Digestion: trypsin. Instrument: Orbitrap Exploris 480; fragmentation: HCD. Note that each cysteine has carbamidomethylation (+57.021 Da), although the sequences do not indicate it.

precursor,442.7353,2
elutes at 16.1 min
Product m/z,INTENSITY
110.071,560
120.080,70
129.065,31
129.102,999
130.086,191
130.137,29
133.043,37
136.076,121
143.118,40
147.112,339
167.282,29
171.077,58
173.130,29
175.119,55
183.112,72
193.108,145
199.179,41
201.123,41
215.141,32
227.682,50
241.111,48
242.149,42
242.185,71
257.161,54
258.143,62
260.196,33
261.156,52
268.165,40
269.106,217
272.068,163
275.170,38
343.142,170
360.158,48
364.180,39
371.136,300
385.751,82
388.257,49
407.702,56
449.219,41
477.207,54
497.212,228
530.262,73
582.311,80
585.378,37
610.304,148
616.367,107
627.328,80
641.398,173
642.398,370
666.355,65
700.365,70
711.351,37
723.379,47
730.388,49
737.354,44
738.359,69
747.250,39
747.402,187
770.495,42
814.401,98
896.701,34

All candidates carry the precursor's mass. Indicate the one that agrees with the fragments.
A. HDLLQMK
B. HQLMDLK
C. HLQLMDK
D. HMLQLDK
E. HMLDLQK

E fits best.

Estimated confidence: 0.99
Interpreted peaks: y1+ +K at 147.112; y2+ +Q at 275.170; y3+ +L at 388.257; y5+ +LD at 616.367; y6+ +M at 747.402; b2+ +HM at 269.106; b4+ +LD at 497.212; b5+ +L at 610.304; b6+ +Q at 738.359; y1-H2O+ at 129.102; y1-NH3+ at 130.086; y2-H2O+ at 257.161; y2-NH3+ at 258.143; y6-NH3+ at 730.388; b3-H2O+ at 364.180; a2+ at 241.111; MLD internal at 360.158; imm. H at 110.071